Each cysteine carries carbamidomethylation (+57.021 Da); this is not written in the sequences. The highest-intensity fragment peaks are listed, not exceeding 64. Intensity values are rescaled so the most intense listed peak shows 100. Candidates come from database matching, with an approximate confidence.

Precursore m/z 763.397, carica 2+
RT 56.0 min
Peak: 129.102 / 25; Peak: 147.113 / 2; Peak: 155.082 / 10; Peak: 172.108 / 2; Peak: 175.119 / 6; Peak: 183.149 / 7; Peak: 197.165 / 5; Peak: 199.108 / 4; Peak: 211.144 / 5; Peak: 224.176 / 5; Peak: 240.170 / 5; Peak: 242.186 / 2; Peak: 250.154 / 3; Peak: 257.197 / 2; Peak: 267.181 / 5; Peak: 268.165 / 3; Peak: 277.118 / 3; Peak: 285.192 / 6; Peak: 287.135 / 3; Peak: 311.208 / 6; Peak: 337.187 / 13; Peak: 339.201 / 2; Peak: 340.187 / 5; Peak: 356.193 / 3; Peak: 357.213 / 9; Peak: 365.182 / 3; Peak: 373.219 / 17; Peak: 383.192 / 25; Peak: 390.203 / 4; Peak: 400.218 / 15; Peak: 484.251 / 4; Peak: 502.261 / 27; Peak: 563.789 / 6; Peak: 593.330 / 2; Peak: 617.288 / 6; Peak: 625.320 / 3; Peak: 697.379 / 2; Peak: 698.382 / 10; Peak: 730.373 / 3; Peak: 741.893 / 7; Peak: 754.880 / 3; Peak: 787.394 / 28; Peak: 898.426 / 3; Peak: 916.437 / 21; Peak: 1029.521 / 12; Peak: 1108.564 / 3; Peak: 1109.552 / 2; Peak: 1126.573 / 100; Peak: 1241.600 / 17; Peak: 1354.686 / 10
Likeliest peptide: [+43.0058]-KLDPLEGLDEPTR [0.99]
Modifications: carbamylation on the N-terminus
Bonds covered: 11 of 12
Protein: Zinc finger ZZ-type and EF-hand domain-containing protein 1 (ZZEF1, O43149)
Organism: Homo sapiens
Peak labels:
  175.119 y1
  373.219 y3
  502.261 y4
  617.288 y5
  730.373 y6
  787.394 y7
  916.437 y8
  1029.521 y9
  1126.573 y10
  563.789 y10^2
  1241.600 y11
  1354.686 y12
  172.108 b1
  285.192 b2
  400.218 b3
  356.193 y3-NH3
  484.251 y4-H2O
  898.426 y8-H2O
  1108.564 y10-H2O
  1109.552 y10-NH3
  267.181 b2-H2O
  268.165 b2-NH3
  383.192 b3-NH3
  593.330 b5-NH3
  390.203 b7-NH3^2
  257.197 a2
  754.880 parent-NH3^2
  183.149 int. PL-CO
  199.108 int. PT
  211.144 int. PL
  340.187 int. PLE
  625.320 int. PLEGLD

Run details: Source species: Homo sapiens. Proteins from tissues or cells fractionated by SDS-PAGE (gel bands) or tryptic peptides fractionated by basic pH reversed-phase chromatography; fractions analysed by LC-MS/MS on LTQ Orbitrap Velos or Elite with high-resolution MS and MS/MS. Recorded for this sample: clinical group: histologically normal; time: adult; material: CD4+ T cells; extract: basic reversed-phase peptide fractionation; method: basic reversed-phase fractionation, LTQ Orbitrap Elite; fraction: 17. Proteins were digested with trypsin. The experiment used HCD for fragmentation.